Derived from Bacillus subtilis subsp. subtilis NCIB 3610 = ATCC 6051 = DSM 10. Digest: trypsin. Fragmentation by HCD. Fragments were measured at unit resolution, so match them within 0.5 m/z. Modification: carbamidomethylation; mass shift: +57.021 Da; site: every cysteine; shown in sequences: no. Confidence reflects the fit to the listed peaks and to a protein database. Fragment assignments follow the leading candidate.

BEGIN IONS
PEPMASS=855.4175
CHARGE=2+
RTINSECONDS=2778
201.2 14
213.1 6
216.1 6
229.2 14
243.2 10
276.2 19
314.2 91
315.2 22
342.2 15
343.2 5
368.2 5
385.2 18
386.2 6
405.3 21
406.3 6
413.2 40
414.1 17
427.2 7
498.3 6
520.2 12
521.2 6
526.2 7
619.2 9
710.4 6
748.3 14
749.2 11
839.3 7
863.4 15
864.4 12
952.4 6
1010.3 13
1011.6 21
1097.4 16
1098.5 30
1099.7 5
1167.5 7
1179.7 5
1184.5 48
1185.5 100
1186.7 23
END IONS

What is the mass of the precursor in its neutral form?
1708.820 Da [(m/z − 1.00728) × 2].

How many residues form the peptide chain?
Peptide length = 15 residues.

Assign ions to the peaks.
314.2: b3
1184.5: y10
413.2: b4
405.3: y3
276.2: y2
385.2: a4
1097.4: y9
863.4: y7
748.3: y6
1010.3: y8
520.2: y4
619.2: y5
526.2: b5
1167.5: y10-NH3
498.3: a5
406.3: y3 13C

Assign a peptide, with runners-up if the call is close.
ALEVISSFDEVDETR
Probability: 0.99
Could also be: none

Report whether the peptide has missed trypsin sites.
Missed cleavages: none.

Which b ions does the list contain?
b3, b4 and b5.

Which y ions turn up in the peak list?
y2, y3, y4, y5, y6, y7, y8, y9 and y10.